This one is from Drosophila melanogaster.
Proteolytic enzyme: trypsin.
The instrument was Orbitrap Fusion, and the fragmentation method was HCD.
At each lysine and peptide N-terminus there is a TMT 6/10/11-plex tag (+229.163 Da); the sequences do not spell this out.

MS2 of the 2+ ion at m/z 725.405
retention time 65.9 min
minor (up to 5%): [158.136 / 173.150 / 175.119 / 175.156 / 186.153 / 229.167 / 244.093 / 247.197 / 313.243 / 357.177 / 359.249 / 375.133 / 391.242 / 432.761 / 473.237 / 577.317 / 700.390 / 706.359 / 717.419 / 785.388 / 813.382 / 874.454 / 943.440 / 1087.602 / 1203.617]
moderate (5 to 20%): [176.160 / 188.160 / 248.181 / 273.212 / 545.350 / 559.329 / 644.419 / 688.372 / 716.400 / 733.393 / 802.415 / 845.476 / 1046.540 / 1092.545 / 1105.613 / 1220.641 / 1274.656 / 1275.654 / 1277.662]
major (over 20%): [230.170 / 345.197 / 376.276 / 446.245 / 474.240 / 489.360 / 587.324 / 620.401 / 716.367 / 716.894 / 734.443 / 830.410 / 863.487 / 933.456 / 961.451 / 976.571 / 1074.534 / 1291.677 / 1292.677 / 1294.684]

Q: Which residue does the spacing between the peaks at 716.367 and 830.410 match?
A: The residue matching the gap of 114.043 is asparagine (N), residue mass 114.043.

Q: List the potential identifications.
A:
  DEIENMIK (confidence 0.99)

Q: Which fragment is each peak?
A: 230.170 tag ion | 244.093 int. EN | 345.197 b1 | 357.177 int. IEN | 359.249 y1-NH3 | 375.133 int. ENM | 376.276 y1 | 446.245 a2 | 474.240 b2 | 489.360 y2 | 559.329 a3 | 587.324 b3 | 620.401 y3 | 688.372 a4 | 716.367 b4 | 716.400 precursor-H2O++ | 716.894 precursor-NH3++ | 717.419 y4-NH3 | 734.443 y4 | 802.415 a5 | 813.382 b5-NH3 | 830.410 b5 | 845.476 y5-H2O | 863.487 y5 | 933.456 a6 | 943.440 b6-H2O | 961.451 b6 | 976.571 y6 | 1046.540 a7 | 1074.534 b7 | 1087.602 y7-H2O | 1105.613 y7

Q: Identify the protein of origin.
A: Heat shock 70 kDa protein cognate 5 (Hsc70-5, P29845), residues 556 to 563.